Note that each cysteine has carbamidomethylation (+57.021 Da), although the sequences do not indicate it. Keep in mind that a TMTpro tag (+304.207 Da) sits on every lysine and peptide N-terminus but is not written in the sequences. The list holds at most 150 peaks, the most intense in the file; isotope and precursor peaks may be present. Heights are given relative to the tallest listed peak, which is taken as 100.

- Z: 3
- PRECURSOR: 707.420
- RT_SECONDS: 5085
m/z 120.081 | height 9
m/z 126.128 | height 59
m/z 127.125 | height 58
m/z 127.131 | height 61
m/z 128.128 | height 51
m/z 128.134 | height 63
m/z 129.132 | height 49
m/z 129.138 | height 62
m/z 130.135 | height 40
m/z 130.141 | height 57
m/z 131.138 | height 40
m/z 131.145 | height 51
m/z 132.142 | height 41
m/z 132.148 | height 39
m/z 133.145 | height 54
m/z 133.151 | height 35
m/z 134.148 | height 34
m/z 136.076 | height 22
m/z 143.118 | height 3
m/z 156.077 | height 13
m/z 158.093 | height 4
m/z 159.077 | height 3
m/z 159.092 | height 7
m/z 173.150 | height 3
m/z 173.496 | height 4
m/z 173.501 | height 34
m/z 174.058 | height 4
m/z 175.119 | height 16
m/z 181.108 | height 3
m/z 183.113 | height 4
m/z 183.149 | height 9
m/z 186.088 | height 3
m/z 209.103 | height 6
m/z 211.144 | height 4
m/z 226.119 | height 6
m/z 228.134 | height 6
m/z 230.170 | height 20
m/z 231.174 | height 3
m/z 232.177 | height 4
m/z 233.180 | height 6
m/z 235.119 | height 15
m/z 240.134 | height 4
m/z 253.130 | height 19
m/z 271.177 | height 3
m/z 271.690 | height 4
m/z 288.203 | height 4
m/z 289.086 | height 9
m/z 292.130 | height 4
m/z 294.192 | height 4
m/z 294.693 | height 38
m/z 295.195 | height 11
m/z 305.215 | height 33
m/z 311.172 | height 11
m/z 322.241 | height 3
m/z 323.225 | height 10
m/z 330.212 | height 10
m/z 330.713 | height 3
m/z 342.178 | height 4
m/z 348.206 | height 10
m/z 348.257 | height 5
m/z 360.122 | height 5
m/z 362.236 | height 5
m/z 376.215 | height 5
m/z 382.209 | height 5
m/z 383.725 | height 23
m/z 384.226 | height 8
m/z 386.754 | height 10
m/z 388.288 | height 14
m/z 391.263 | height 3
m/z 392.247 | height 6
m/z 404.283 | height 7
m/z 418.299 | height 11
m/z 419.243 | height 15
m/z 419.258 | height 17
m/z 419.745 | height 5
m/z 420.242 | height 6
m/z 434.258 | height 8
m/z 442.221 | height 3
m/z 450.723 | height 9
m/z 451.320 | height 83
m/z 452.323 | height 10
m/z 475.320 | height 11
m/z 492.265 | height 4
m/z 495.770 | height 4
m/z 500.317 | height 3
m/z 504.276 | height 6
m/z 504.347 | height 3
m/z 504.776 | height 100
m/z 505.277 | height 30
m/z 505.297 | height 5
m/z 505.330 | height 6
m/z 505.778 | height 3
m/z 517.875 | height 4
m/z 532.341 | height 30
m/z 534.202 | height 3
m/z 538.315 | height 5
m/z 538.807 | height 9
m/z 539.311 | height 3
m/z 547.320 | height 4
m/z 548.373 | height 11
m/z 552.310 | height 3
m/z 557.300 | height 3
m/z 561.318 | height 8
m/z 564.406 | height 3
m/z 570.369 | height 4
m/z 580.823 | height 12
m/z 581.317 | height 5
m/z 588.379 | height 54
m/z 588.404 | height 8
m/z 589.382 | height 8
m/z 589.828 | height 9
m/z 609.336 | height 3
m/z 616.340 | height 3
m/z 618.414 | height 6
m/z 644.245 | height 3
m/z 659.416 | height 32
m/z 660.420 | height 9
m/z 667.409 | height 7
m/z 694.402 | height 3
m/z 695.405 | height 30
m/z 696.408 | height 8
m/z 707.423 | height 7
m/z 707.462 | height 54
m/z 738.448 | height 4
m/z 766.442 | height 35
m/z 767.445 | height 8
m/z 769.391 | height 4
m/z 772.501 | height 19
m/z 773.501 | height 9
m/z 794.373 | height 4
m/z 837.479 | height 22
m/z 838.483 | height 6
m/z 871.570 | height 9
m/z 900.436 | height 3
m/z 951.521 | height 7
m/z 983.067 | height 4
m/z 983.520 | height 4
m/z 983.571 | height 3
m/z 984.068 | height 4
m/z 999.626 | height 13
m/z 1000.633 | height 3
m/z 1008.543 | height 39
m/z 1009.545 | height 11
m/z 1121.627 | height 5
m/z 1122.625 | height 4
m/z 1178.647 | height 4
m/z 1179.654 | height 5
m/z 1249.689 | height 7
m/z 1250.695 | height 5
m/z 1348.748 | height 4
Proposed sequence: NLYAANGIGAVLAHK - very high
Share of listed intensity explained: 66% | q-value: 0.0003 | Neutral mass: 2119.238 Da | Residues the ladder does not order: none
Peaks accounted for:
mz,ion
126.128,reporter
127.125,reporter
127.131,reporter
128.128,reporter
128.134,reporter
129.132,reporter
129.138,reporter
130.135,reporter
130.141,reporter
131.138,reporter
131.145,reporter
132.142,reporter
132.148,reporter
133.145,reporter
133.151,reporter
134.148,reporter
136.076,Imm-Y
158.093,internal AN-CO
181.108,internal AH-CO
186.088,internal AN
209.103,internal AH
228.134,internal GIG
294.693,y2^2+
295.195,y2^2+ M+1
305.215,intact tag
330.212,y3^2+
330.713,y3^2+ M+1
342.178,internal NGIG
386.754,y4^2+
391.263,a1
419.258,b1
451.320,y1
452.323,y1 M+1
500.317,y7^2+
504.347,a2
532.341,b2
570.369,y2-H2O
588.379,y2
589.382,y2 M+1
659.416,y3
660.420,y3 M+1
667.409,a3
695.405,b3
696.408,b3 M+1
707.423,precursor^3+
738.448,a4
766.442,b4
767.445,b4 M+1
772.501,y4
773.501,y4 M+1
837.479,b5
838.483,b5 M+1
871.570,y5
951.521,b6
999.626,y7
1000.633,y7 M+1
1008.543,b7
1009.545,b7 M+1
1121.627,b8
1122.625,b8 M+1
1178.647,b9
1179.654,b9 M+1
1249.689,b10
1250.695,b10 M+1
1348.748,b11

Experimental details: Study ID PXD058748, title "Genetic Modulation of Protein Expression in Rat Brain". Biological source: Rattus norvegicus. Conditions of this sample: material: whole brain. enzyme=trypsin. Acquisition: HCD on Orbitrap Fusion.